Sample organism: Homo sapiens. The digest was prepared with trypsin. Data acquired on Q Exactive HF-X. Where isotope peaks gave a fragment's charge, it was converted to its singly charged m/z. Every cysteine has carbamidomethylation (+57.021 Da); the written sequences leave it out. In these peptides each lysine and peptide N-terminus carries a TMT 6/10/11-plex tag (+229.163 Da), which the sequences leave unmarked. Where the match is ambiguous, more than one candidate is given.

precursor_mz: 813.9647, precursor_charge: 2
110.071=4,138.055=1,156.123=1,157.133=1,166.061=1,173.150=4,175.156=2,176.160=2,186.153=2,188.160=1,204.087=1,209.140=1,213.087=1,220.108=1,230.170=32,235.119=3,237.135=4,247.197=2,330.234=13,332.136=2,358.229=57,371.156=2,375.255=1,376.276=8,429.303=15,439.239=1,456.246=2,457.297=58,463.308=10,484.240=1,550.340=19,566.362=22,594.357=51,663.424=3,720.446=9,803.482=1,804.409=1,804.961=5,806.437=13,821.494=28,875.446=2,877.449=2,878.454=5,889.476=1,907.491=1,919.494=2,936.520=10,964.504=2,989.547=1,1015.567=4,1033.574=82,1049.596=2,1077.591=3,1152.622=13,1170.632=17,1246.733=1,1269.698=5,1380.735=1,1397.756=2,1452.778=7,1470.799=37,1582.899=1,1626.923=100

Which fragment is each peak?
376.276: y1+ +K
463.308: y2+ +S
550.340: y3+ +S
663.424: y4+ +I
720.446: y5+ +G
821.494: y6+ +T
936.520: y7+ +D
1033.574: y8+ +P
1170.632: y9+ +H
1269.698: y10+ +V
358.229: b1+ +Q
457.297: b2+ +V
594.357: b3+ +H
806.437: b5+ +PD
907.491: b6+ +T
964.504: b7+ +G
1077.591: b8+ +I
803.482: y6-H2O+
919.494: y7-NH3+
1015.567: y8-H2O+
1152.622: y9-H2O+
889.476: b6-H2O+
330.234: a1+
429.303: a2+
566.362: a3+
1049.596: a8+
804.961: p-H2O++
1626.923: p+
209.140: VH-CO internal
213.087: PD internal
235.119: HP internal
237.135: VH internal
371.156: PDTG internal
484.240: PDTGI internal
110.071: immonium H
230.170: intact tag

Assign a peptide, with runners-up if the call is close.
QVHPDTGISSK
Certainty: 0.99